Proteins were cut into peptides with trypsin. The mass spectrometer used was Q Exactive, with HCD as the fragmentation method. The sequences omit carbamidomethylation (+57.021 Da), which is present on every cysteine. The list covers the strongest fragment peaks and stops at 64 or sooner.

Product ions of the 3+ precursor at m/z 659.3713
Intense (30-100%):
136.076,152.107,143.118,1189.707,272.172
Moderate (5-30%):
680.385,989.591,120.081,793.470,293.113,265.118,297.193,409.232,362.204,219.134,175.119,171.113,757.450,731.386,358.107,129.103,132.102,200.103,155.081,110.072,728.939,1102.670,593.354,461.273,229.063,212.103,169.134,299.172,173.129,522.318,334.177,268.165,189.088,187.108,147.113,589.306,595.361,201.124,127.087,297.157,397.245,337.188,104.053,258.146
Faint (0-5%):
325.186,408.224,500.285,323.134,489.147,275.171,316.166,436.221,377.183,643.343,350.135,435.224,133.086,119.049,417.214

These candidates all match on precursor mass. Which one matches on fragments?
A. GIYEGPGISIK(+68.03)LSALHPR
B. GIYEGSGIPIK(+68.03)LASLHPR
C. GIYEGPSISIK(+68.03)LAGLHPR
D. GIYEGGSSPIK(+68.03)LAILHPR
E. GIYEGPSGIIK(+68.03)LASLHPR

Best fit: A

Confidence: 99%
Fragment assignments: Y immonium at 136.08, a2 at 143.12, y10 at 1189.71, y2 at 272.17, y6 at 680.39, y8 at 989.59, y7 at 793.47, YE internal at 293.11, YE-CO internal at 265.12, y3 at 409.23, y1 at 175.12, b2 at 171.11, y14^2 at 757.45, GP internal at 155.08, H immonium at 110.07, y13^2 at 728.94, y9 at 1102.67, y5 at 593.35, GPG internal at 212.10, IS-CO internal at 173.13, y4 at 522.32, b3 at 334.18, PGI internal at 268.17, y10^2 at 595.36, IS internal at 201.12, GP-CO internal at 127.09, SIK(+68.03) internal at 397.25, GIS internal at 258.15, GPGI internal at 325.19, b3-H2O at 316.17, YEG internal at 350.14